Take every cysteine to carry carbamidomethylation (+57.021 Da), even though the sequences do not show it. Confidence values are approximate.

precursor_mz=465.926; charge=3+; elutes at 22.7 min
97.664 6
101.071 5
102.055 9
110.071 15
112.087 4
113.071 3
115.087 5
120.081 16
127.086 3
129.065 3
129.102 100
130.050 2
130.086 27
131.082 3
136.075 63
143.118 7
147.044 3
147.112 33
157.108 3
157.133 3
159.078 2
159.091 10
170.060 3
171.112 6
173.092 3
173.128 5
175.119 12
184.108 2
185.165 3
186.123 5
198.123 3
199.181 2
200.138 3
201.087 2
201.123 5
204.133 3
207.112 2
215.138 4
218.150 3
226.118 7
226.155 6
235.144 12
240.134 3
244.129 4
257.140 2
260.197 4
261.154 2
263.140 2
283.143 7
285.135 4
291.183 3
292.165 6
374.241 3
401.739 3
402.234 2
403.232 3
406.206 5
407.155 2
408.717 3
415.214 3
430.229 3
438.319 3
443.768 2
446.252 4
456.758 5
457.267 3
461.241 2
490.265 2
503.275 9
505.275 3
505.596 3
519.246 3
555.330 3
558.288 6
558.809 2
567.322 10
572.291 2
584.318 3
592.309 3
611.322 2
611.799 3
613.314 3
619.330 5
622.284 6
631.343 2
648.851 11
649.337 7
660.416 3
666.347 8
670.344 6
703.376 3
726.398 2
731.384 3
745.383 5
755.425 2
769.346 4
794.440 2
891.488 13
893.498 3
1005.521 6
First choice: VYKNPKYENLK, probability 99%
Elemental formula: C65H102N16O18 | Intensity explained: 53% | Neutral mass: 1394.756 Da
Peak assignments: 129.102 -> y1-H2O; 136.075 -> Imm-Y; 147.112 -> y1; 130.086 -> y1-NH3; 891.488 -> y7; 235.144 -> a2; 648.851 -> y10²⁺; 567.322 -> y9²⁺; 503.275 -> y4; 102.055 -> Imm-E; 666.347 -> y5; 1005.521 -> y8; 406.206 -> YKN internal; 745.383 -> PKYENL internal; 446.252 -> y7²⁺; 260.197 -> y2; 893.498 -> b7; 584.318 -> b5-H2O; 374.241 -> y3; 505.275 -> b4; 558.809 -> y9-NH3²⁺; 407.155 -> YEN internal; 263.140 -> b2; 794.440 -> y6

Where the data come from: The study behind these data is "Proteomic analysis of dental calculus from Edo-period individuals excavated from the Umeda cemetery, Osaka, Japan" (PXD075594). The protease used was trypsin. How were the spectra acquired? On Q Exactive Plus, using HCD.